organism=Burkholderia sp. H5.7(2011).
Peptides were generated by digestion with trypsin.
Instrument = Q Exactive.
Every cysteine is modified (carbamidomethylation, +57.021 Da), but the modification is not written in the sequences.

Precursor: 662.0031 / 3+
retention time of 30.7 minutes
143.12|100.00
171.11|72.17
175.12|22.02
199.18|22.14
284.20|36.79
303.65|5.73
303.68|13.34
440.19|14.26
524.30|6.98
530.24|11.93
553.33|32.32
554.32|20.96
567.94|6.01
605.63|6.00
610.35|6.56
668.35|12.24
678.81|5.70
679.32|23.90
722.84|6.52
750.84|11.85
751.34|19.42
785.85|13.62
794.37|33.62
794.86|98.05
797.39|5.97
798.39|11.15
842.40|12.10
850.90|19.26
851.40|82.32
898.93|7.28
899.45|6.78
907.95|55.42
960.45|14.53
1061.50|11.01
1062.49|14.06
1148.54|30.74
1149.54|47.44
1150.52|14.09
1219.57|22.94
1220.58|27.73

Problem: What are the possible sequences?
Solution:
  AVILSGSHASTYEDHQLR | 0.99

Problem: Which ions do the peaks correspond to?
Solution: [(143.12, "a2"), (171.11, "b2"), (175.12, "y1"), (284.20, "b3"), (553.33, "y4"), (610.35, "b7-H2O"), (668.35, "y5"), (678.81, "y11++"), (750.84, "y13++"), (751.34, "y13++ isotope"), (785.85, "y14-NH3++"), (794.37, "y14++"), (797.39, "y6"), (842.40, "y15-NH3++"), (850.90, "y15++"), (898.93, "y16-NH3++"), (960.45, "y7"), (1061.50, "y8"), (1062.49, "y8 isotope"), (1148.54, "y9"), (1219.57, "y10")]

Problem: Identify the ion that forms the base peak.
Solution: Assignment for m/z 143.12: a2, i.e. the first 2 residues (AV), charge 1+, minus CO.